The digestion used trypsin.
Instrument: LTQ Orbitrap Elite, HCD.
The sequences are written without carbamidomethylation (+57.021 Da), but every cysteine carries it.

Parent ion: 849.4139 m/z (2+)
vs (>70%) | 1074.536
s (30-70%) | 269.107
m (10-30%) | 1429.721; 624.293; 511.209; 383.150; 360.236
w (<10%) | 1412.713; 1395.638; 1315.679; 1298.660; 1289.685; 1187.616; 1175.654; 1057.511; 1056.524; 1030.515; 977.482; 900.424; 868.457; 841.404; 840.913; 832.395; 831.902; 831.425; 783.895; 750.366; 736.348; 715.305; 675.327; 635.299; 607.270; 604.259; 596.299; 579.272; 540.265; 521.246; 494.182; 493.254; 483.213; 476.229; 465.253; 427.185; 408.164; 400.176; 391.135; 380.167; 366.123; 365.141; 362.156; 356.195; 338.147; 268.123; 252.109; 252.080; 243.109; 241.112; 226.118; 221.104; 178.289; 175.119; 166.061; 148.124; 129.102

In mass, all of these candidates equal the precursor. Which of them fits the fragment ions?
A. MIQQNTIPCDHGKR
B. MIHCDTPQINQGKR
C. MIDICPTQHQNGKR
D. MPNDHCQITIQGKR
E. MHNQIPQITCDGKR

It's E: MHNQIPQITCDGKR.

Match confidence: 99%
Fragment ions: 1074.536 [y9], 269.107 [b2], 511.209 [b4], 360.236 [y3], 624.293 [b5], 383.150 [b3], 1429.721 [y12], 175.119 [y1], 1187.616 [y10], 596.299 [a5], 243.109 [int. NQ], 1315.679 [y11], 736.348 [y6], 1057.511 [y9-NH3], 241.112 [a2], 356.195 [int. NQI], 832.395 [y7-NH3], 483.213 [a4], 493.254 [int. HNQI], 1056.524 [y9-H2O], 380.167 [int. HNQ], 365.141 [b3-H2O], 977.482 [y8], 607.270 [b5-NH3], 226.118 [int. PQ], 1298.660 [y11-NH3], 783.895 [y13²⁺], 252.109 [int. HN], 366.123 [b3-NH3], 635.299 [y5], 715.305 [int. PQITCD], 494.182 [b4-NH3]